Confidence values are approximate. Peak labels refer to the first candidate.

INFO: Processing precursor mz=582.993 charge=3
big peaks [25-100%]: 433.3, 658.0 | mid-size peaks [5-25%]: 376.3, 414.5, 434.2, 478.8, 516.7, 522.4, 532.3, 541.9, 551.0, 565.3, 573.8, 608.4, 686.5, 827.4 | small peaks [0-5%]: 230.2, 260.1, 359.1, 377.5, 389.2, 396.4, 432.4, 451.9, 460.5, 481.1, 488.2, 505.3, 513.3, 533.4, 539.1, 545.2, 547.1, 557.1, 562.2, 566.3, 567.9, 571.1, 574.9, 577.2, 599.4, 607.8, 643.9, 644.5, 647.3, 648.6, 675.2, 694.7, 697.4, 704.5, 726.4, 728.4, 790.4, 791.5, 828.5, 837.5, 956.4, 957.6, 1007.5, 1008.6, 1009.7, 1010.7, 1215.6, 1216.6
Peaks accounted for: y1+ = 376.3; y2+ = 433.3; y3+ = 532.3; y4+ = 647.3; y5+ = 704.5; y6+ = 791.5; b5+ = 728.4; b6+ = 827.4; b7+ = 956.4; b7++ = 478.8; b8++ = 522.4; b9++ = 551.0; b10+ = 1215.6; b10++ = 608.4; b11++ = 658.0; b12++ = 686.5; y1-NH3+ = 359.1; b8-H2O++ = 513.3; b9-H2O++ = 541.9; b10-H2O++ = 599.4; y1+ M+1 = 377.5; y2+ M+1 = 434.2; y3+ M+1 = 533.4; b6+ M+1 = 828.5; b7+ M+1 = 957.6; b10+ M+1 = 1216.6
Proposed peptide: (tmt)-AINEAVESGDVGK(tmt)
Probability: 0.99
Monoisotopic mass: 1745.9565 Da | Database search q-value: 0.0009 | Protein's organism: Homo sapiens

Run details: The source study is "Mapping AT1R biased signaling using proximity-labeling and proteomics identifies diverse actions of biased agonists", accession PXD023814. Species: Homo sapiens. Experimental condition: material: cells (streptavidin-enriched proximity-labeled proteins); genotype: doxycycline-inducible AT1R-APEX overexpression; extract: biotin-streptavidin enrichment; method: TMT multiplexed labeling, Orbitrap. Protein cleavage by trypsin. Fragmentation technique: CID. Fragment masses are of low resolution, good to about 0.5 m/z.